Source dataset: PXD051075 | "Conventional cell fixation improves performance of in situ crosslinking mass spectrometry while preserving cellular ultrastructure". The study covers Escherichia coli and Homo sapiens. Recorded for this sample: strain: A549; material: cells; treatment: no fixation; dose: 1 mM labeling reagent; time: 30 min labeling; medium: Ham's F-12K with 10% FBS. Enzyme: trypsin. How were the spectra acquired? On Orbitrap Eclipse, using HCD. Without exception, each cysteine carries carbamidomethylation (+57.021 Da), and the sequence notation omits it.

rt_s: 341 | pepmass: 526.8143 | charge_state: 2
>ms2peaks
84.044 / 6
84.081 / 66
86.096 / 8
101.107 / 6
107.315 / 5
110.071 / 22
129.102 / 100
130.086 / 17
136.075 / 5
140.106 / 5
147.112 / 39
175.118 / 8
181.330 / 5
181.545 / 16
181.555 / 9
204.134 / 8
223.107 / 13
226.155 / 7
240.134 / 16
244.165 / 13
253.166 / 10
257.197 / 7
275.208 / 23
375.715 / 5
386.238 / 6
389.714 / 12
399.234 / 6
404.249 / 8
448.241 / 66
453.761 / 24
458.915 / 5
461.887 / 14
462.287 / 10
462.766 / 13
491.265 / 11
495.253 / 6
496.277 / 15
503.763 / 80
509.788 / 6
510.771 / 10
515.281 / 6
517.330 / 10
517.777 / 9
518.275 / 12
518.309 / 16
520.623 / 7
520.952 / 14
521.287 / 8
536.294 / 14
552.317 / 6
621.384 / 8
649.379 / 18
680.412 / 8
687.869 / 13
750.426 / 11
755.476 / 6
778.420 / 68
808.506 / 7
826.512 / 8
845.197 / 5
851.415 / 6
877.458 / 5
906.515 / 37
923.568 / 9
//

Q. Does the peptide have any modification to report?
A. None to report.

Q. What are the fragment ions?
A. 84.04 is E-H2O immonium, 84.08 is K-NH3 immonium, 86.10 is L/I immonium, 101.11 is K immonium, 110.07 is H immonium, 129.10 is y1-H2O, 130.09 is y1-NH3, 147.11 is y1, 253.17 is b2-NH3, 257.20 is y2-H2O, 275.21 is y2, 386.24 is y3-H2O, 389.71 is b6^2, 399.23 is b3, 404.25 is y3, 453.76 is b7^2, 517.33 is y4, 536.29 is b4, 621.38 is a5, 649.38 is b5, 750.43 is a6, 778.42 is b6, 906.52 is b7

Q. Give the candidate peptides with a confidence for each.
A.
#1 IREHLEKK	0.99

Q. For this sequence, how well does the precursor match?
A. The error is +0.2 ppm relative to the theoretical m/z of 526.8142.